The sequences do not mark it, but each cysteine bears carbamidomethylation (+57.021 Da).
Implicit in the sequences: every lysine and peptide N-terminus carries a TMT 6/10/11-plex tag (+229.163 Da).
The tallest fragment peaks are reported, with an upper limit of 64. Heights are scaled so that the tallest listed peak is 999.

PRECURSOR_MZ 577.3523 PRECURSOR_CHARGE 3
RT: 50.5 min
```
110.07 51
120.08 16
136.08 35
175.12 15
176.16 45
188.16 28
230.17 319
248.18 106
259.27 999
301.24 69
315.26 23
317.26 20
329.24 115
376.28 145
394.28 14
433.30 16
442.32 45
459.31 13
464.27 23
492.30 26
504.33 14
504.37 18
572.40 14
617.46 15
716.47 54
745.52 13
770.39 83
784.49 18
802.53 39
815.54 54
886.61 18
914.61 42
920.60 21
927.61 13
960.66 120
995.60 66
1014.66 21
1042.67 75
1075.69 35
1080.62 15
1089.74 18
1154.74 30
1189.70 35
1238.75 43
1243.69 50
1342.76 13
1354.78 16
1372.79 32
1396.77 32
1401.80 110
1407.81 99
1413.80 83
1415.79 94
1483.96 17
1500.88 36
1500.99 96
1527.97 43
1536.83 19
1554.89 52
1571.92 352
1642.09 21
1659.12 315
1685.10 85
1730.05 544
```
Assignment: VYYDLNKK
Reliability: 80%
Precursor neutral mass: 1729.035 Da
Interpreted peaks: {"136.08": "imm. Y", "230.17": "tag ion", "301.24": "a1", "329.24": "b1", "376.28": "y1", "492.30": "b2", "770.39": "b4", "960.66": "y4", "1075.69": "y5", "1238.75": "y6", "1354.78": "b7", "1730.05": "p"}

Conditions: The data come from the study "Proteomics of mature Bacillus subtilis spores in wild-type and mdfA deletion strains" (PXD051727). The origin of the sample is Bacillus subtilis PY79. The sample: strain: PY79; material: mature spores; extract: high pH reversed-phase peptide fraction; fraction: 6. Peptides were generated by digestion with trypsin. The mass spectrometer used for acquisition was Orbitrap Fusion.